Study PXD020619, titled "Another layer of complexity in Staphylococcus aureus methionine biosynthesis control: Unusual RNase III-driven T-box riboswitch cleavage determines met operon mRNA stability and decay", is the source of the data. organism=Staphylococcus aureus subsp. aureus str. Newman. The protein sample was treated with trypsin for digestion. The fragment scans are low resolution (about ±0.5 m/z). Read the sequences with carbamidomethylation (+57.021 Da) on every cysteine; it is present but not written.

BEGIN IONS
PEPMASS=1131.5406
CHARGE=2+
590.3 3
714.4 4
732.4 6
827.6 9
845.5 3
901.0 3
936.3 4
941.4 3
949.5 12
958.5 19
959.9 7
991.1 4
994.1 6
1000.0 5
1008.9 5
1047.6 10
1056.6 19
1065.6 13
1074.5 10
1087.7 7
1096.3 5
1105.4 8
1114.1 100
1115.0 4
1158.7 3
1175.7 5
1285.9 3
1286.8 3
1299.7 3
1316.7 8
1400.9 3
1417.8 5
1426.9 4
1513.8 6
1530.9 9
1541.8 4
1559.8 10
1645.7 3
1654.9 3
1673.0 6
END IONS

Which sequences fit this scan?
* EEKTEDINQTKQDIQDTLN: secure

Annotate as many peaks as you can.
{"590.3": "y5", "714.4": "b6-H2O", "732.4": "b6", "827.6": "b7-H2O", "845.5": "b7", "901.0": "b15 2+", "941.4": "b8-H2O", "949.5": "b16-H2O 2+", "958.5": "b16 2+", "1056.6": "y9-H2O", "1065.6": "b18 2+", "1074.5": "y9", "1087.7": "b9", "1158.7": "y10-NH3", "1175.7": "y10", "1285.9": "y11-H2O", "1299.7": "b11-NH3", "1316.7": "b11", "1400.9": "y12-NH3", "1417.8": "y12", "1513.8": "y13-NH3", "1530.9": "y13", "1541.8": "b13-H2O", "1559.8": "b13", "1654.9": "b14-H2O", "1673.0": "b14"}

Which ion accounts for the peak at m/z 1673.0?
It is b14 at m/z 1673.0: the first 14 residues (EEKTEDINQTKQDI), charge 1+.

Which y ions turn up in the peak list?
y5, y9, y10, y12 and y13.

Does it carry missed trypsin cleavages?
Cleavage did not occur after K3 and K11; the total is 2.